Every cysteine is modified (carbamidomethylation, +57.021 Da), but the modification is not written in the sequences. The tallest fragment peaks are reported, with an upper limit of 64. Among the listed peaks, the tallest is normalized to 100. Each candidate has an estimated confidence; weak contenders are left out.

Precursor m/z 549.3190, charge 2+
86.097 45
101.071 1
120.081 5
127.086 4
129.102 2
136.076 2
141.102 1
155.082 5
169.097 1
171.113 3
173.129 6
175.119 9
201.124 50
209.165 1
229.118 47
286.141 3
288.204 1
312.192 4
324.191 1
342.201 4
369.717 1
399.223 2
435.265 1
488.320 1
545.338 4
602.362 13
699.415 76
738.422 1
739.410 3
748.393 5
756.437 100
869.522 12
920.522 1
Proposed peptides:
1. DLIGPGGSILR (prob. 99%)
Modifications: none
Chemical formula: C48H84N14O15
Matched intensity: 92%
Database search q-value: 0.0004
Neutral mass: 1096.623 Da
Order not shown by the fragments: D1-L2, S8-I9
Peak identities:
imm(L/I) 86.097
internal GP-CO 127.086
internal GP 155.082
internal IG 171.113
y1 175.119
a2 201.124
b2 229.118
y2 288.204
b3-H2O 324.191
b3 342.201
y8-H2O++ 369.717
b4 399.223
y9++ 435.265
y4 488.320
y5 545.338
y6 602.362
y7 699.415
y8-H2O 738.422
y8-NH3 739.410
y8 756.437
y9 869.522

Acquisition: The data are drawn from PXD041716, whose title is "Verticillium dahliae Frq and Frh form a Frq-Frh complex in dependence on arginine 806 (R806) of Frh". The specimen is from Verticillium dahliae JR2. The peptides result from digestion with trypsin. For these measurements the instrument was Q Exactive HF. The software merged each recognised isotope cluster into one peak at charge 1.